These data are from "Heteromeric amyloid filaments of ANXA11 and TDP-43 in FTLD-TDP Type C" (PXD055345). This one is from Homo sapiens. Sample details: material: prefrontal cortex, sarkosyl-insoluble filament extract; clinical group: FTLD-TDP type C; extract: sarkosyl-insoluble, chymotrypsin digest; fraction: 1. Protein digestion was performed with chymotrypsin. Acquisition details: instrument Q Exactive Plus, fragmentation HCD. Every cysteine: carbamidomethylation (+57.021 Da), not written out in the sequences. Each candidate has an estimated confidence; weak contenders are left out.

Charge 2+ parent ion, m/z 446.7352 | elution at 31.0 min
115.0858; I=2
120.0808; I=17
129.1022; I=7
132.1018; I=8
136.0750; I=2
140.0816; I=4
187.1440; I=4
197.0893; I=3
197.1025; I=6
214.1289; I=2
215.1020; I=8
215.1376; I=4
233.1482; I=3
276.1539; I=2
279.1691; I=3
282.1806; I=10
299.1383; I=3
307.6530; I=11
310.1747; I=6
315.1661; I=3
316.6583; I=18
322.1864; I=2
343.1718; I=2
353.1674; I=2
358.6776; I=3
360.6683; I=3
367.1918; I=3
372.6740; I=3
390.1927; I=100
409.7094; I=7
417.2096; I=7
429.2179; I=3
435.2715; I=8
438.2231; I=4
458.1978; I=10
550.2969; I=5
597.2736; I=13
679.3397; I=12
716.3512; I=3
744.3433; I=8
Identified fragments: 132.1018 = y1 +L | 279.1691 = y2 +F | 435.2715 = y3 +R | 550.2969 = y4 +D | 679.3397 = y5 +E | 214.1289 = b2 +GR | 343.1718 = b3 +E | 458.1978 = b4 +D | 307.6530 = b5^2 +R | 409.7094 = y6-NH3^2 | 197.1025 = b2-NH3 | 597.2736 = b5-NH3 | 299.1383 = b5-NH3^2 | 744.3433 = b6-NH3 | 372.6740 = b6-NH3^2 | 438.2231 = precursor-NH3^2 | 120.0808 = imm. F
Proposed sequence: GREDRFL
Confidence: confident
Alternatives: n/a
Elemental formula: C38H61N13O12; Theoretical neutral mass: 891.4563 Da; Precursor mass error: -0.5 ppm; Bonds covered: 5 of 6; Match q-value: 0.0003; Source protein: NADH dehydrogenase [ubiquinone] 1 alpha subcomplex subunit 9, mitochondrial (NDUFA9, Q16795); Protein positions: 208-214; Organism: Homo sapiens; Neutral mass: 891.456 Da; Order taken from the database: G1-R2